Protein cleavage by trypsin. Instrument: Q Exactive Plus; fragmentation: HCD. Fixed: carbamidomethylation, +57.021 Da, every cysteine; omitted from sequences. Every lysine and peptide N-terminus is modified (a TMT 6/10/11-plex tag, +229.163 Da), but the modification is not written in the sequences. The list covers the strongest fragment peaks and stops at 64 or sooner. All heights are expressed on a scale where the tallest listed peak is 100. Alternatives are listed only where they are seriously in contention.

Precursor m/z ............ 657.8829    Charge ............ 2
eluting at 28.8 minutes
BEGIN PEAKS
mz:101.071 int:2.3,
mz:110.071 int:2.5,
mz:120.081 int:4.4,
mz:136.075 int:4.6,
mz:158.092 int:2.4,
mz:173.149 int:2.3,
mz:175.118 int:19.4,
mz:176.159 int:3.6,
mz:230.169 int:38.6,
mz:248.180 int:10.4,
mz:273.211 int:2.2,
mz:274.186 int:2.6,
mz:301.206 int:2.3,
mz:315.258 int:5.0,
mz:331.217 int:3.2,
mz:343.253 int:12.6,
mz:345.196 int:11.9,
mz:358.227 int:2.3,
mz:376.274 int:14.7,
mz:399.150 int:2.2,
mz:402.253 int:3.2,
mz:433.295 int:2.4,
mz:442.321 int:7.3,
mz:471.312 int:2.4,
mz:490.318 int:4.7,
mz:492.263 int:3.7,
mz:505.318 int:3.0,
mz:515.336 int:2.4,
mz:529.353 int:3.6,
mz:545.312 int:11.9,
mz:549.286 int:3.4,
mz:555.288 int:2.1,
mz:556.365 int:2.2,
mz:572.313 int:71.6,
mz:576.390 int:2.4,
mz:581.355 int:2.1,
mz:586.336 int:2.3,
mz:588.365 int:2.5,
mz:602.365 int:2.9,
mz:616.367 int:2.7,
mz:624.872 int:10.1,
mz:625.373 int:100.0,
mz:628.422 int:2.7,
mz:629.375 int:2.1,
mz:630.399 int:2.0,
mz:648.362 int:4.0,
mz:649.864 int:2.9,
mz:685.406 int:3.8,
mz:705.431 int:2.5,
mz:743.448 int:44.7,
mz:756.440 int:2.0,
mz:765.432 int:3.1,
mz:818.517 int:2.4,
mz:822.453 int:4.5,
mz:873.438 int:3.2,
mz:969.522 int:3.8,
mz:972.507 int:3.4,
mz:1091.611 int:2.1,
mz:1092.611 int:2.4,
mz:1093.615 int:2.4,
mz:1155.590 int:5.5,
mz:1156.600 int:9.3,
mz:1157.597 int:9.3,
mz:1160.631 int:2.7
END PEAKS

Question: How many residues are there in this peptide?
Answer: It contains 10 residues.

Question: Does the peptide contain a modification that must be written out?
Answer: No, none.

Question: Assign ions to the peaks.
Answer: 175.118 = y_1 +R, 572.313 = y_5, 873.438 = y_8 +SVD, 972.507 = y_9 +V, 343.253 = b_1 +L, 442.321 = b_2 +V, 529.353 = b_3 +S, 628.422 = b_4 +V, 743.448 = b_5 +D, 158.092 = y_1-NH3, 555.288 = y_5-NH3, 315.258 = a_1, 101.071 = imm. Q, 230.169 = whole tag

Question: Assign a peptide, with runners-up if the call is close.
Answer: {"LVSVDPTQAR": "confident"}

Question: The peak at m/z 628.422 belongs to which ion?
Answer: At m/z 628.422 the ion is b_4, which denotes the first 4 residues (LVSV), charge 1+.

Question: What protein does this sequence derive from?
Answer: Glycosyltransferase family 9 protein (DQK91_15010, A0A6P1ZF23), residues 222 to 231.

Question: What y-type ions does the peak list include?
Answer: y1, y5, y8 and y9.